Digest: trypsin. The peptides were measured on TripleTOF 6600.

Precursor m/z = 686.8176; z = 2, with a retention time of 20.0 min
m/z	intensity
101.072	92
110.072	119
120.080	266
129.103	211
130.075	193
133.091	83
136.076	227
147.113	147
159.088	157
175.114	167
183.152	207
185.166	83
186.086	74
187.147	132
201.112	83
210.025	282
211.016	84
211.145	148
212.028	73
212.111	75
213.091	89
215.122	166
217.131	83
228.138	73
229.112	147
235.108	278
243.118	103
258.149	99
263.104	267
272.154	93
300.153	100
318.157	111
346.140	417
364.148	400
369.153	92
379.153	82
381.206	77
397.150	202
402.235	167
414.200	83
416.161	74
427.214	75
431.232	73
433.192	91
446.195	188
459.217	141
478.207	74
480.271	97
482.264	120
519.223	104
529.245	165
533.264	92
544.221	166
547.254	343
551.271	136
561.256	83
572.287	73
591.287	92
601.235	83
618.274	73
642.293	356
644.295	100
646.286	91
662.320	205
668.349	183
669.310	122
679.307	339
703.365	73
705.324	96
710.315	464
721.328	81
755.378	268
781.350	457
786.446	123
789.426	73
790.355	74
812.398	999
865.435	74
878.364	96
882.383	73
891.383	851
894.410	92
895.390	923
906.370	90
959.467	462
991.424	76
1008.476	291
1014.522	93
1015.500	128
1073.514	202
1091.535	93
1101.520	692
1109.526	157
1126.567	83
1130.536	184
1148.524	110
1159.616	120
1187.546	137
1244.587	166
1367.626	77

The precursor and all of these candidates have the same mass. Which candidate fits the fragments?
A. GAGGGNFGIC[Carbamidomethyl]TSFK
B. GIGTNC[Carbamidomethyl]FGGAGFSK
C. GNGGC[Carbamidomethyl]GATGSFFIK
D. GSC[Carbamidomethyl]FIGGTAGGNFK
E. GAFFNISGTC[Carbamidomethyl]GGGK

Candidate A, GAGGGNFGIC[Carbamidomethyl]TSFK.

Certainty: 99%
Ion assignments: {"812.40": "y7", "891.38": "b10", "959.47": "y8", "642.29": "y5", "755.38": "y6", "120.08": "imm. F", "129.10": "y1-H2O", "1073.51": "y9", "397.15": "b6-NH3", "1130.54": "y10", "544.22": "b7-NH3", "1244.59": "y12", "147.11": "y1", "1187.55": "y11", "482.26": "y4", "101.07": "a2", "601.24": "b8-NH3", "381.21": "y3", "186.09": "b3", "618.27": "b8"}